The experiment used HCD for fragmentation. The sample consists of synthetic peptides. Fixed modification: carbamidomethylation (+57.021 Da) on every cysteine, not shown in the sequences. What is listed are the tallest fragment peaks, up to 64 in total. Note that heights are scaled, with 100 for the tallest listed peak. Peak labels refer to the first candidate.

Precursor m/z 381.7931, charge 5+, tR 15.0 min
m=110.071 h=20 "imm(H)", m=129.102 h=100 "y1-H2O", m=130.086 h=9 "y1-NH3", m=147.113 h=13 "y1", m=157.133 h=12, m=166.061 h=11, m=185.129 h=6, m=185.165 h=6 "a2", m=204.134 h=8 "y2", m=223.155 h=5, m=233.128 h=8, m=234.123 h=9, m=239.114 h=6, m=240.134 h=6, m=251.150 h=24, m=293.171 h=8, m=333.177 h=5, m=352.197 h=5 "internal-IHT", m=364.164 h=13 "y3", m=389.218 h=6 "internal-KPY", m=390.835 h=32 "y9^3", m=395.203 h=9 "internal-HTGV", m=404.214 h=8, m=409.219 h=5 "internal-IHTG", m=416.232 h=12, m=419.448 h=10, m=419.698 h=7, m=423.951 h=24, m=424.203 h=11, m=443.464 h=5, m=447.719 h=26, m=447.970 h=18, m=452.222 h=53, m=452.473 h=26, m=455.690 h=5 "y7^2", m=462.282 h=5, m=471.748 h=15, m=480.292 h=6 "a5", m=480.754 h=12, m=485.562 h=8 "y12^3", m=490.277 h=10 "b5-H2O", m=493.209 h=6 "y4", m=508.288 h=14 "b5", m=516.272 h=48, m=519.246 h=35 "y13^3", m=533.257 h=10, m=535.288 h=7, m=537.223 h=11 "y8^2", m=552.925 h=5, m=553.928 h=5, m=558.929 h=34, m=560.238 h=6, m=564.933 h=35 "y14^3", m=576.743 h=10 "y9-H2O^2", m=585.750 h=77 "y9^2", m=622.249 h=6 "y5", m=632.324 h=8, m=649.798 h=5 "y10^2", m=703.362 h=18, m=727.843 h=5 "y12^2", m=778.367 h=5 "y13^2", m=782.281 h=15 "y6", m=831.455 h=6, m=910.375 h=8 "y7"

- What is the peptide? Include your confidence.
  VIHTGVKPYKCEECGK, probability 0.99

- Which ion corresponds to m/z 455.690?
  m/z 455.690: y7^2, the last 7 residues (KCEECGK), charge 2+.

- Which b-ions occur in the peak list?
  b5.

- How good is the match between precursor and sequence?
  +0.4 ppm, based on a calculated m/z of 381.7930.

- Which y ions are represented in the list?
  y1, y2, y3, y4, y5, y6, y7, y8, y9, y10, y12, y13 and y14.